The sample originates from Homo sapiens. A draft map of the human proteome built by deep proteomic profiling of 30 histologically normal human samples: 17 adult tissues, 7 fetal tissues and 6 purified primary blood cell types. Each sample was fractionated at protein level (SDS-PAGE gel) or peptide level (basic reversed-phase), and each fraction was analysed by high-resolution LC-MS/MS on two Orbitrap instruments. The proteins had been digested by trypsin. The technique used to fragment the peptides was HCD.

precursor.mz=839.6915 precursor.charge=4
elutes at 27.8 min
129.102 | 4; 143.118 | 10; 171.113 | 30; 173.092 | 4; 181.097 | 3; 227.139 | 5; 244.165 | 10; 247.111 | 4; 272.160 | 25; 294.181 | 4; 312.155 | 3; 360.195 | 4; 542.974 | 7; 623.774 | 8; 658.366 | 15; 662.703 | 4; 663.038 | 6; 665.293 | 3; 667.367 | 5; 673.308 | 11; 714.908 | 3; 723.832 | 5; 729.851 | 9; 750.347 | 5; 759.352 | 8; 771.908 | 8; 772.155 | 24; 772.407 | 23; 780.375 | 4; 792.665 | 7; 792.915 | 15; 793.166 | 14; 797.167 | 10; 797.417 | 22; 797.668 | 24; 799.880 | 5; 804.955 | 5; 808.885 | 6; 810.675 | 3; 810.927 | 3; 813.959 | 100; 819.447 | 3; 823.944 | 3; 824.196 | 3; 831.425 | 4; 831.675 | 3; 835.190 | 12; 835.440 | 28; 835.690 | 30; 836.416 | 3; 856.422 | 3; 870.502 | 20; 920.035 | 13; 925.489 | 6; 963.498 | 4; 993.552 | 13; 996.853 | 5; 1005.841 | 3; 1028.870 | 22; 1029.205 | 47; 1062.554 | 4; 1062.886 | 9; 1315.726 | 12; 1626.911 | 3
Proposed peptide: VATPVDWKDGDSVM(ox)VLPTIPEEEAKKLFPK
Match confidence: 0.90
PTMs: oxidation on M14 | Calculated monoisotopic mass: 3354.7421 Da | Mass error: -1.6 ppm | Explained intensity: 82% | Bonds covered: 10 of 29 | From protein: Peroxiredoxin-6 (PRDX6, P30041) | Neutral mass: 3354.737 Da
Matched peaks:
* 129.10 = y1-H2O
* 143.12 = a2
* 171.11 = b2
* 173.09 = internal AT
* 227.14 = y2-NH3
* 244.17 = y2
* 247.11 = internal VM(ox)
* 272.16 = b3
* 312.16 = internal PVD
* 360.20 = internal M(ox)VL
* 542.97 = y14 3+
* 658.37 = y11 2+
* 662.70 = y17 3+
* 663.04 = y17 3+ iso1
* 714.91 = y12 2+
* 750.35 = b14-H2O 2+
* 759.35 = b14 2+
* 771.91 = y27 4+
* 772.16 = y27 4+ iso1
* 772.41 = y27 4+ iso2
* 797.17 = y28 4+
* 797.42 = y28 4+ iso1
* 797.67 = y28 4+ iso2
* 799.88 = b15-H2O 2+
* 804.96 = y14-H2O 2+
* 808.89 = b15 2+
* 813.96 = y14 2+
* 835.19 = p-H2O 4+
* 835.44 = p-NH3 4+
* 835.69 = p-NH3 4+ iso1
* 856.42 = b16-H2O 2+
* 870.50 = y15 2+
* 920.04 = y16 2+
* 963.50 = y25 3+
* 993.55 = y17 2+
* 1028.87 = y27 3+
* 1029.21 = y27 3+ iso1
* 1062.55 = y28 3+
* 1062.89 = y28 3+ iso1
* 1315.73 = y11
* 1626.91 = y14